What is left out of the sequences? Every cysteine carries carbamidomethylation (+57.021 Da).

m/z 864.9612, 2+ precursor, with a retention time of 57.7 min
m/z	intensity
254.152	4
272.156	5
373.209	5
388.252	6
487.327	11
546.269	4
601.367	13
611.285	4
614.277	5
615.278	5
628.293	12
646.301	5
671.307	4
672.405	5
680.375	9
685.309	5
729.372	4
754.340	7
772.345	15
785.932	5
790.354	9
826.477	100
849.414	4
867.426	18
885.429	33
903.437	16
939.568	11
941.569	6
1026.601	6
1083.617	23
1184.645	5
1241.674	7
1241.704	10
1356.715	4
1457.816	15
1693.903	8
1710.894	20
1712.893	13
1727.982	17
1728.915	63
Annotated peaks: y3 +QIK = 388.252, y4 +V = 487.327, y5 +N = 601.367, y6 +A = 672.405, y8 +PG = 826.477, y9 +L = 939.568, y10 +S = 1026.601, y11 +G = 1083.617, y12 +T = 1184.645, y13 +G = 1241.674, y14 +D = 1356.715, y15(2+) +T = 729.372, y16(2+) +I = 785.932, b3 +GTI = 272.156, b4 +T = 373.209, b7 +DGT = 646.301, b9 +GS = 790.354, b10 +L = 903.437, b3-H2O = 254.152, b7-H2O = 628.293, b8-H2O = 685.309, b9-H2O = 772.345, b10-H2O = 885.429, p = 1728.915
ID: GTITDGTGSLPGANVQIK (99%)
Modified residues: none; Error: +1.4 ppm; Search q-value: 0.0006; Neutral mass: 1727.908 Da; Termini: one end was not made by the enzyme; Residues whose order the peaks leave open: G1-T2, P11-G12, Q16-K18

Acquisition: Source organism: Flavobacterium johnsoniae. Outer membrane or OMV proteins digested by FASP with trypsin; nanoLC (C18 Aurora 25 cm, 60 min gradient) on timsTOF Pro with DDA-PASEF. Conditions of this sample: medium: CYE medium. Proteolysis: trypsin. For these measurements the instrument was timsTOF Pro.